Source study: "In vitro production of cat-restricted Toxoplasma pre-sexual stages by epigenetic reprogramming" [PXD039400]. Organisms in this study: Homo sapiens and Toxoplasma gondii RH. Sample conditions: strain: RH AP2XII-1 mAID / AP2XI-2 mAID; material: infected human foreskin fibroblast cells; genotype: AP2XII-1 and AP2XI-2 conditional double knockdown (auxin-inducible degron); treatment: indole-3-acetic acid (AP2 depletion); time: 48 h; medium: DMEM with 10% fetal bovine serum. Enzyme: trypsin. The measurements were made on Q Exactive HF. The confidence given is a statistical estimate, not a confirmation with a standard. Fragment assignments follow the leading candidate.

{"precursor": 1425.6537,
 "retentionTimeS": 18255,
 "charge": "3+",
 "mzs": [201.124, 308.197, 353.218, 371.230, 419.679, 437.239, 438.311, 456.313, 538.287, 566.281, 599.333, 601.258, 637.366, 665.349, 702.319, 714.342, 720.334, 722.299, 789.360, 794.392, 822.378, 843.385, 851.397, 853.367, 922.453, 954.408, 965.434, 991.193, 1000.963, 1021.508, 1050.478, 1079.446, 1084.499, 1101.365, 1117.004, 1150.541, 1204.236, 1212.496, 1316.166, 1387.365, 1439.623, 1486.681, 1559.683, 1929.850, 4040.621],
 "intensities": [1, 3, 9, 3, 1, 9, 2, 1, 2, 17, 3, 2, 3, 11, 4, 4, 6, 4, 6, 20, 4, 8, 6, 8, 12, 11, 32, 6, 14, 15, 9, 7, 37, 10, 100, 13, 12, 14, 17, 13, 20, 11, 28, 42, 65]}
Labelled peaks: 853.367 [y7] | 954.408 [y8 +T] | 1212.496 [y10 +EE] | 1439.623 [y13 +GAV] | 1117.004 [y20(2+)] | 371.230 [b4] | 599.333 [b6 +ID] | 843.385 [b15(2+)] | 1929.850 [b17 +ED] | 965.434 [b17(2+)] | 789.360 [y7-64] | 353.218 [b4-18] | 201.124 [LS internal] | 308.197 [LPP internal] | 437.239 [PPLE internal] | 566.281 [PPLEE internal] | 665.349 [PPLEEV internal]
Suggested sequence: LGLSIDEDDEELRAEEDLPPLEEVEGAVEETSKM(ox)EEVD (0.60)
Observed mass: 4273.939 Da